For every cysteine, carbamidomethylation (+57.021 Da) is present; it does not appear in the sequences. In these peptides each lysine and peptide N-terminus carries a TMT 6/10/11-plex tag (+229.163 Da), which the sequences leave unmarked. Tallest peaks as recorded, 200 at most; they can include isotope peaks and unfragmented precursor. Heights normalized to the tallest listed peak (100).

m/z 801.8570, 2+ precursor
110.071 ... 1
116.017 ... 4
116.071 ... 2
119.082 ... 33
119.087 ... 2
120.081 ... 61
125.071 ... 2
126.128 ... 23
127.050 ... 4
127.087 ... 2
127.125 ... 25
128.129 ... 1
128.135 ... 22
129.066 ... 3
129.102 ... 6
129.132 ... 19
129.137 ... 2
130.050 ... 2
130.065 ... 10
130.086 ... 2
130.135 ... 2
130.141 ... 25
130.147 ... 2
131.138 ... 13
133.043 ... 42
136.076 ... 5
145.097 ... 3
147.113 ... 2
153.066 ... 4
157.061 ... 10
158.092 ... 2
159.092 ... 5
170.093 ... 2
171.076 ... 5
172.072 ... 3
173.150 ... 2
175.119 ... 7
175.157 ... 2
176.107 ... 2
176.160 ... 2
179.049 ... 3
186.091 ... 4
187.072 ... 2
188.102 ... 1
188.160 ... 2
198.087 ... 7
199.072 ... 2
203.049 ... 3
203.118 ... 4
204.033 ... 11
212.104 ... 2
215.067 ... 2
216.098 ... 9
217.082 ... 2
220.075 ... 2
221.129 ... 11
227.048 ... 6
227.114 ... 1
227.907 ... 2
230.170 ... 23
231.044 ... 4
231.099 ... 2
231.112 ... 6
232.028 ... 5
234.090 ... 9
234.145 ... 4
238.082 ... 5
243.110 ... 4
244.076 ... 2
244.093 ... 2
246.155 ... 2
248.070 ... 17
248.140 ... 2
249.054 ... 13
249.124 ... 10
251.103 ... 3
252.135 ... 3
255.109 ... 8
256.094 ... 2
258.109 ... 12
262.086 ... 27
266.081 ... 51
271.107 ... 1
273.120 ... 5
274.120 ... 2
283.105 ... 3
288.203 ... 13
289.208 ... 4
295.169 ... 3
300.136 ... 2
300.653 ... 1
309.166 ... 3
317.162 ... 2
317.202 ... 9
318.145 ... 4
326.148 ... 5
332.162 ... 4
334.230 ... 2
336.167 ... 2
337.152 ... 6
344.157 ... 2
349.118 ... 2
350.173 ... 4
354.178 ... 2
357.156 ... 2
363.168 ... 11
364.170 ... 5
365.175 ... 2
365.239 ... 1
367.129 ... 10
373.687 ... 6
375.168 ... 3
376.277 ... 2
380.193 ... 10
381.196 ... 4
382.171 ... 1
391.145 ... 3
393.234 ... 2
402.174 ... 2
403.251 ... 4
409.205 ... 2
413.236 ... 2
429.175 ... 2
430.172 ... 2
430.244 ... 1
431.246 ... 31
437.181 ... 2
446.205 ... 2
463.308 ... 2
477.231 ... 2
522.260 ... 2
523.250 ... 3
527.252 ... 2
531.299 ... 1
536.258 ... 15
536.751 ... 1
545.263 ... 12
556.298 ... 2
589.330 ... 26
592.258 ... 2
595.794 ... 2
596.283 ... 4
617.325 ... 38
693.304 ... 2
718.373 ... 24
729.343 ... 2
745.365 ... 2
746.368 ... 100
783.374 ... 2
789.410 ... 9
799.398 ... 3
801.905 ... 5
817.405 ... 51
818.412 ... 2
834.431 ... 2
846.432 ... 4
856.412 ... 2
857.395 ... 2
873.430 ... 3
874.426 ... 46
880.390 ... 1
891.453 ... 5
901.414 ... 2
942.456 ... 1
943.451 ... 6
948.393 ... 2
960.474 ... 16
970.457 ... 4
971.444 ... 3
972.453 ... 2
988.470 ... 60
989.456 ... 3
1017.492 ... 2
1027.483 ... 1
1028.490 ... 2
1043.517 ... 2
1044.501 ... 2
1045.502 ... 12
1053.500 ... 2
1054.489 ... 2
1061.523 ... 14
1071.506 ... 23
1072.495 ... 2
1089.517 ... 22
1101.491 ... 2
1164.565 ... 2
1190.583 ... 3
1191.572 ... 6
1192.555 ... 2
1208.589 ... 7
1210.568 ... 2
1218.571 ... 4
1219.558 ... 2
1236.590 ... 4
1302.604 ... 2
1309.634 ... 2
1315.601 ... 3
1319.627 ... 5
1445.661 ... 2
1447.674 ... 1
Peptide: SNWEAGNTFTCS (99%)
Modified residues: only the fixed ones | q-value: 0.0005 | Stretches of unproven order: C11-S12
Interpreted peaks: 746.368: b4+, 120.081: imm F, 988.470: b7+, 817.405: b5+, 266.081: y2+, 874.426: b6+, 133.043: imm C(cam), 617.325: b3+, 431.246: b2+, 262.086: int TC, 589.330: a3+, 130.141: reporter ion, 127.125: reporter ion, 718.373: a4+, 230.170: intact tag, 126.128: reporter ion, 1071.506: b8-H2O+, 128.135: reporter ion, 1089.517: b8+, 129.132: reporter ion, 248.070: y2-H2O+, 960.474: a7+, 1061.523: a8+, 131.138: reporter ion, 258.109: int EAG, 363.168: int NTF, 221.129: int TF-CO, 367.129: y3+, 249.124: int TF, 234.090: int TC-CO, 789.410: a5+, 317.202: b1+, 216.098: int NT, 255.109: int GNT-H2O, 198.087: int NT-H2O, 1208.589: a9+, 231.112: int TF-H2O, 364.170: int NTF isotope, 159.092: imm W, 273.120: int GNT, 1319.627: b10-H2O+, 243.110: int AGN, 1236.590: b9+, 403.251: a2+, 846.432: a6+, 332.162: int TFT-H2O, 350.173: int TFT, 970.457: b7-H2O+, 1218.571: b9-H2O+, 172.072: int GN, 799.398: b5-H2O+, 971.444: b7-NH3+, 129.066: int AG, 430.172: int NWE, 856.412: b6-H2O+, 344.157: int AGNT, 413.236: b2-H2O+, 729.343: b4-NH3+, 365.175: int NTF 2nd isotope, 1219.558: b9-NH3+, 857.395: b6-NH3+, 130.147: reporter ion, 1072.495: b8-NH3+, 130.135: reporter ion, 244.076: int TC-H2O, 349.118: y3-H2O+, 129.137: reporter ion, 818.412: b5+ isotope, 972.453: b7-NH3+ isotope, 128.129: reporter ion, 188.102: int NT-CO

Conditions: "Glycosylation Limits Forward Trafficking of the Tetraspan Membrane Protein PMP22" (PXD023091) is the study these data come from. Organism: Homo sapiens. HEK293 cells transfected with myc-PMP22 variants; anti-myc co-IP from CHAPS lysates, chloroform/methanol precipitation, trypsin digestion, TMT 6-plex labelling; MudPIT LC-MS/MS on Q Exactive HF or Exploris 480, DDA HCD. Sample conditions: strain: HEK293; material: cell lysate; treatment: anti-myc co-immunoprecipitation (PMP22 bait); extract: anti-myc immunoprecipitate; method: TMT 6-plex, MudPIT LC-MS/MS. The enzyme used for digestion was trypsin. Fragmentation was carried out by HCD.